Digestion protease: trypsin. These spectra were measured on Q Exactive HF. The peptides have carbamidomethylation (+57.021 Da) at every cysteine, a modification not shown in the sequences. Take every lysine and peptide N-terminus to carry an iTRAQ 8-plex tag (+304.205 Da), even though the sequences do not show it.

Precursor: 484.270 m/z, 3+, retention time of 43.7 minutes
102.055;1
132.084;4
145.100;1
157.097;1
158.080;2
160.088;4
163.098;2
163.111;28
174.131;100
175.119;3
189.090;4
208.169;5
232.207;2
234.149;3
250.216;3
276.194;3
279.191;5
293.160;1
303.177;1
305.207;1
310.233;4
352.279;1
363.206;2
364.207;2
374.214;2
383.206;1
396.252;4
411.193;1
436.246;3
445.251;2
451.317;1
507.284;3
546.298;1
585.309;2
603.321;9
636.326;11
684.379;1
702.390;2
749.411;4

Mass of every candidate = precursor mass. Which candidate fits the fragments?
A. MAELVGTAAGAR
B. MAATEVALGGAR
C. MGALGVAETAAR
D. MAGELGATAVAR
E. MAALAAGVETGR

A. Matched b and y ions: 11 for A, 4 for B, 2 for C, 3 for D and 3 for E.

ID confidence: 99%
Fragment assignments: 102.055 = imm E | 175.119 = y1 | 293.160 = y7-H2O++ | 303.177 = y3 | 374.214 = y4 | 436.246 = b1 | 445.251 = y5 | 507.284 = b2 | 546.298 = y6 | 585.309 = y7-H2O | 603.321 = y7 | 636.326 = b3 | 684.379 = y8-H2O | 702.390 = y8 | 749.411 = b4